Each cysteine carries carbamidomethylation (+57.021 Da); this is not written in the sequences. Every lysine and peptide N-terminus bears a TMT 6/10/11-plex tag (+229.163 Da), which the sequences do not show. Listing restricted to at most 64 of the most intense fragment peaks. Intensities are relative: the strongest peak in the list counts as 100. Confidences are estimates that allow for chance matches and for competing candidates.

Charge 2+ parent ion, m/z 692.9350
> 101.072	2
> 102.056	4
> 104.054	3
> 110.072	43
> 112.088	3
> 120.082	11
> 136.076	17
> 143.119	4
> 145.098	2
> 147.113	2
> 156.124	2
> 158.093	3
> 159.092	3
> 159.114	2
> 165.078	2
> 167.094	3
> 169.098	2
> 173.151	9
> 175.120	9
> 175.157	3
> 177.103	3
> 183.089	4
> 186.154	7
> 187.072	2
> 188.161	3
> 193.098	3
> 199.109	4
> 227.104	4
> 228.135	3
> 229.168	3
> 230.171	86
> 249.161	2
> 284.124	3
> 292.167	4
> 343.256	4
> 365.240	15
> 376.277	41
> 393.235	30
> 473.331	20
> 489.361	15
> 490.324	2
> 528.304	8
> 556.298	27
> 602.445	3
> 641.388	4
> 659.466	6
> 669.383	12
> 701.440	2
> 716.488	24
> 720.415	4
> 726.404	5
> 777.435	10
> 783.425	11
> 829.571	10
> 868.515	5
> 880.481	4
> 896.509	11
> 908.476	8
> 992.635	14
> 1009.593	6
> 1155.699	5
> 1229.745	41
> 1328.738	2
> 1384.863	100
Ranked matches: {"YYIGGIIK": 0.99}
Formula: C62[13C]8H111N11[15N]2O15; Protein: Glutamine synthetase (glnA1, Q0K990); Species: Cupriavidus necator; Observed mass: 1383.855 Da; Cleavage: one end was not made by the enzyme; Stretches of unproven order: none
Interpreted peaks: imm Y (136.076), IGG internal (228.135), intact tag (230.171), a1 (365.240), y1 (376.277), b1 (393.235), y2 (489.361), a2 (528.304), b2 (556.298), y3 (602.445), a3 (641.388), y4 (659.466), b3 (669.383), y5 (716.488), b4 (726.404), b5 (783.425), y6 (829.571), a6 (868.515), b6 (896.509), y7 (992.635), b7 (1009.593), precursor (1384.863)

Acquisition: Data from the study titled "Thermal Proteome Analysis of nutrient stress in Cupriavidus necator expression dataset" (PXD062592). Biological source: Cupriavidus necator H16. Cells lysed in urea or heated over a 30–100 °C gradient then lysed; tryptic digestion, TMT-10plex labelling for thermal profiling; nano-LC C18, 300 min gradient; Q Exactive positive mode, top-12 DDA HCD; MaxQuant search. Sample conditions: strain: H16; material: cells. The digesting enzyme was trypsin. The mass spectrometer used for acquisition was Q Exactive. Fragment m/z values are singly charged equivalents where a charge could be assigned, and as recorded otherwise.